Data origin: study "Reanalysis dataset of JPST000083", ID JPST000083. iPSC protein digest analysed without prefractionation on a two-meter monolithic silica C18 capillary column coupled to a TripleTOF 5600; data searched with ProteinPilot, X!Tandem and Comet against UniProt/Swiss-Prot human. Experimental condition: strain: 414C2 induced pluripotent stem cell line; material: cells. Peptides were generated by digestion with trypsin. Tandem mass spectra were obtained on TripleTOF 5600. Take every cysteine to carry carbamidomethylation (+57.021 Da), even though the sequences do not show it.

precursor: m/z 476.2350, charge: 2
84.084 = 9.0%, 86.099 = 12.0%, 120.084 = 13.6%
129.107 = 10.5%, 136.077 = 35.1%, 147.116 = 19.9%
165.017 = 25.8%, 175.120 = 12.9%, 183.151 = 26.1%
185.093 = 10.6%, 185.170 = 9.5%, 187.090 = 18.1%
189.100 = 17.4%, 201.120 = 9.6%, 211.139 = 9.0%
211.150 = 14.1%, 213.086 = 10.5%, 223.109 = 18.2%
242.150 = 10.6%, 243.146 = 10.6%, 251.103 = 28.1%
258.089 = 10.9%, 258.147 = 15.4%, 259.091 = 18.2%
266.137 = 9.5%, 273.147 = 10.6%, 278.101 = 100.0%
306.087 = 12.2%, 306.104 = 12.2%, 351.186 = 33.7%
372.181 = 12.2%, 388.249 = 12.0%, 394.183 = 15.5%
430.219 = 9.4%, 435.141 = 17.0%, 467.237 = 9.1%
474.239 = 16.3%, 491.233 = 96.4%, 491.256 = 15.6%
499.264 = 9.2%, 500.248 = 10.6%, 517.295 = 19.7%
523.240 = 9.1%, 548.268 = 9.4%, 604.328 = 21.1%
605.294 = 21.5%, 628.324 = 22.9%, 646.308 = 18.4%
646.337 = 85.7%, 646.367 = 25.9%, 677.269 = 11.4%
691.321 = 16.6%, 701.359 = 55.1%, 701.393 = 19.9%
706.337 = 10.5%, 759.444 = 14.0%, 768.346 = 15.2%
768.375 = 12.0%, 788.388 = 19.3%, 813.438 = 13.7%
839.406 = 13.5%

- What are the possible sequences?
  YSPLPCSK - probable, 90%

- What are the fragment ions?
  394.183 y3
491.233 y4
701.359 y6
351.186 y6++
788.388 y7
251.103 b2
223.109 a2
467.237 p-H2O++
86.099 imm. L/I
136.077 imm. Y

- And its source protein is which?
  Phospholipase A and acyltransferase 3 (PLAAT3, P53816), residues 84 to 91.